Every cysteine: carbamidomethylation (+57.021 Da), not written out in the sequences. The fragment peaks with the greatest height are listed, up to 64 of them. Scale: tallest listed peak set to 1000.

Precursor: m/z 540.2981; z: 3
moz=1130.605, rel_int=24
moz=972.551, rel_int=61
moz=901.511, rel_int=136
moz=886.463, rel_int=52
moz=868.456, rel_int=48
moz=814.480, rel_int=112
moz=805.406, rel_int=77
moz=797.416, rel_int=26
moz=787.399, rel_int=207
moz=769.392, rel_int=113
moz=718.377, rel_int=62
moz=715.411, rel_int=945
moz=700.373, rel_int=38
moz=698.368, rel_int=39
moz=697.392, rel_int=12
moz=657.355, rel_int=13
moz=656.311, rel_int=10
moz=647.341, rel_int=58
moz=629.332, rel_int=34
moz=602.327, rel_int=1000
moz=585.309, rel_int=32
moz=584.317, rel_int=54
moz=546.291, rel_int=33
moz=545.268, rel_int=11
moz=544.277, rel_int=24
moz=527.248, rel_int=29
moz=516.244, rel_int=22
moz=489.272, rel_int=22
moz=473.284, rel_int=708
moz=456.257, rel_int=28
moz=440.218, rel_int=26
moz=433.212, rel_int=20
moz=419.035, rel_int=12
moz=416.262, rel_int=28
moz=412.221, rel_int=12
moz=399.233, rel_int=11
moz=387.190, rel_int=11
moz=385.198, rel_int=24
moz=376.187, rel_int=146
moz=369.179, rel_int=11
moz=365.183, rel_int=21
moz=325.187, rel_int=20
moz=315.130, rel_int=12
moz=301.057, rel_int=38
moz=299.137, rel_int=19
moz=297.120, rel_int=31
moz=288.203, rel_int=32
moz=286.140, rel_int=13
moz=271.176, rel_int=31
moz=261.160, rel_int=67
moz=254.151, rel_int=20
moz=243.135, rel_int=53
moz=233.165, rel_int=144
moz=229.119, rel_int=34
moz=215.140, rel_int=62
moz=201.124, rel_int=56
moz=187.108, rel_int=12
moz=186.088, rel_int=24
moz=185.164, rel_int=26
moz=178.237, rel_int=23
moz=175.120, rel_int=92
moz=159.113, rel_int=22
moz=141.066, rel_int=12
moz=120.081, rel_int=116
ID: FLDLGTASVLEGQLR (confidence 99%)
Modifications: none | Calculated mass: 1617.8726 Da | Precursor error: -0.1 ppm | Intensity explained: 87%
Fragment assignments:
Imm-F	120.081
SV-CO internal	159.113
y1	175.120
GQ internal	186.088
SV internal	187.108
LD-CO internal	201.124
LE-CO internal	215.140
LD internal	229.119
a2	233.165
LE internal	243.135
b2	261.160
y2-NH3	271.176
DLG internal	286.140
y2	288.203
EGQ-H2O internal	297.120
EGQ internal	315.130
b3	376.187
DLGT internal	387.190
y3-NH3	399.233
y3	416.262
y4-NH3	456.257
y4	473.284
b4	489.272
b5	546.291
y5-H2O	584.317
y5	602.327
b6-H2O	629.332
b6	647.341
b7-H2O	700.373
y6	715.411
b7	718.377
b8-H2O	787.399
b8	805.406
y7	814.480
b9-H2O	886.463
y8	901.511
y9	972.551

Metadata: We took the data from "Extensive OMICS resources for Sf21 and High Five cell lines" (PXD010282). Species listed for the study: Spodoptera frugiperda and Trichoplusia ni. Cleaved with trypsin. Note that fragments of known charge are reported as if singly charged.